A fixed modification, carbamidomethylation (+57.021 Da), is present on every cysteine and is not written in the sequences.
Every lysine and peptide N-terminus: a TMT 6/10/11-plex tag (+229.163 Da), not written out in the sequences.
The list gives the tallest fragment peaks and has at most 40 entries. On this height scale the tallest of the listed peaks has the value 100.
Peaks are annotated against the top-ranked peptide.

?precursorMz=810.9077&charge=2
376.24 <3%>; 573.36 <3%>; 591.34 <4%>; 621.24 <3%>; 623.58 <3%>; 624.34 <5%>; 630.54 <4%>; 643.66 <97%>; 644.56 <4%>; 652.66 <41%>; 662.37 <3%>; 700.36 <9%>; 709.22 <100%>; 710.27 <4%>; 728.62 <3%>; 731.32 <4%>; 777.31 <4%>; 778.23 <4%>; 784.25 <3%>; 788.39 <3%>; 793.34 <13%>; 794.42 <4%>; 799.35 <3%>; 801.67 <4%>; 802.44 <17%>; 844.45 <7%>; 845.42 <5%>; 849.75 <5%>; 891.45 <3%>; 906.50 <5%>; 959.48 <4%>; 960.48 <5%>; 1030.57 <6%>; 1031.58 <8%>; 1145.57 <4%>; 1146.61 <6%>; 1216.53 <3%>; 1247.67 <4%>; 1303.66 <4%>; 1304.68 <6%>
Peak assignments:
| m/z | ion |
|---|---|
| 591.34 | y5 |
| 662.37 | y6 |
| 777.31 | y7 |
| 731.32 | b4 |
| 844.45 | b5 |
| 959.48 | b6 |
| 1030.57 | b7 |
| 1145.57 | b8 |
| 1303.66 | b10 |
| 845.42 | b5 iso1 |
ID: ELCVLDADTGLW
Estimated probability: 0.90
Modified residues: only the fixed ones; Calculated monoisotopic mass: 1619.8068 Da; Mass error: -3.7 ppm; Cleavages seen: 6 of 11; Observed mass: 1619.801 Da

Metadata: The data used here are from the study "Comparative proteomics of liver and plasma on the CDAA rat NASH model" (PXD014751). Source organism: Rattus norvegicus. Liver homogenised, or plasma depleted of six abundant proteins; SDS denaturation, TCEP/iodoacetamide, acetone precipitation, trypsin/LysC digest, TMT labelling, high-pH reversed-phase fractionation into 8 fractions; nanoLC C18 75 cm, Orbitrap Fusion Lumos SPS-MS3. Conditions of this sample: strain: Han Wistar (RjHan:WI); time: 12 weeks on diet; diet: CDAA and CSAA animals mixed in one TMT plex. Proteolytic enzyme: trypsin. Fragment spectra were generated by CID and measured on Orbitrap Fusion Lumos. Expect fragment mass errors of up to 0.5 m/z.